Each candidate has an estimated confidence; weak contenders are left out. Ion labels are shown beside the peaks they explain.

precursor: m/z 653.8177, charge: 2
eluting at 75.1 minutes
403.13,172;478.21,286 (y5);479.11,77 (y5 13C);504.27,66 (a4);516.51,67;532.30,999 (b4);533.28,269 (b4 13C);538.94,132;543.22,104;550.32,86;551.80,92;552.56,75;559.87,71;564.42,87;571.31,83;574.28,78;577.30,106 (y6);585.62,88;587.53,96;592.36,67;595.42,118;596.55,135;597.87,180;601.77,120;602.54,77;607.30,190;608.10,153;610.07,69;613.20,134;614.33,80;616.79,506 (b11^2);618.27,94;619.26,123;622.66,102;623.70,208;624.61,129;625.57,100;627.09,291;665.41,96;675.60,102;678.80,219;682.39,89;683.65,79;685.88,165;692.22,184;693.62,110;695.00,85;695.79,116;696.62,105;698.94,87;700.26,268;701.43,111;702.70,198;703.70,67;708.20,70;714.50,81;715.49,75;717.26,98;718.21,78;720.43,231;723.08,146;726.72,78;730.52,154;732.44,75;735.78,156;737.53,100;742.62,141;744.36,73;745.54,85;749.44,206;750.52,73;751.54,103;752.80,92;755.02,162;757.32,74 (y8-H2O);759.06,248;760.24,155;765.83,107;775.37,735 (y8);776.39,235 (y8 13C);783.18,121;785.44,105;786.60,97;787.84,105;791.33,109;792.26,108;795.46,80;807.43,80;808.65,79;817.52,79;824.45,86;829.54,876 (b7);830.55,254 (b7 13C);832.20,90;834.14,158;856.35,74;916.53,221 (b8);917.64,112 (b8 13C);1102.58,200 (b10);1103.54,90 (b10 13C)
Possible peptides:
* DRFLPTVSGEEG	99%
Modifications: none | Monoisotopic mass: 1305.6201 Da | Intensity explained: 34% | Backbone bonds with an ion: 6 of 11 | Protein match: Uncharacterized protein C13G1.09 (SPBC13G1.09, O60071) | Location: 136-147 | Observed mass: 1305.621 Da | Order not fixed by the main ion series: D1-L4, P5-T6, G9-E10

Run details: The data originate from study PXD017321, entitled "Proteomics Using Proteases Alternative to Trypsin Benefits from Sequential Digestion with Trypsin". Sample: Schizosaccharomyces pombe OY26. Experimental condition: strain: oy26; material: whole cell lysate; extract: in-gel digest with AspN. The peptides come from proteins digested with Asp-N. Run on LTQ Orbitrap Elite, fragmented with CID. Fragment m/z values are accurate only to about 0.5.